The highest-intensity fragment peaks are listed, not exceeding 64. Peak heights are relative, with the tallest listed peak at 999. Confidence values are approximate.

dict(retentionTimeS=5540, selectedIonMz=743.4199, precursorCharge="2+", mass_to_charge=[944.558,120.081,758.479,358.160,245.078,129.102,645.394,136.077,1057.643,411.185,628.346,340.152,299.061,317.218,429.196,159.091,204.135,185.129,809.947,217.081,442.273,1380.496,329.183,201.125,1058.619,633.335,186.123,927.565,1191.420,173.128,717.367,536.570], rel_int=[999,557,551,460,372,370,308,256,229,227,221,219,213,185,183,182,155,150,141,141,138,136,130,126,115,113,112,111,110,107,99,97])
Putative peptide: EDLALWLTNLLGK
Probability correct: 99%
Could also be: none found
PTMs: none
Error: +0.9 ppm
Intensity explained: 66%
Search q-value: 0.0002
Protein match: Growth arrest-specific protein 2 (GAS2, O43903)
Protein's organism: Homo sapiens
Neutral mass: 1484.825 Da
Order not fixed by the main ion series: E1-D2, T8-L10, G12-K13
Labelled peaks: 944.558 is y8, 758.479 is y7, 358.160 is b3, 245.078 is b2, 129.102 is y1-H2O, 645.394 is y6, 1057.643 is y9, 411.185 is b4-H2O, 340.152 is b3-H2O, 317.218 is y3, 429.196 is b4, 159.091 is immonium W, 204.135 is y2, 185.129 is LA internal, 217.081 is a2, 329.183 is LTN internal, 186.123 is y2-H2O

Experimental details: The sample material stems from Homo sapiens. The sample: material: laser-microdissected glomeruli (FFPE kidney biopsy). The proteins had been digested by trypsin.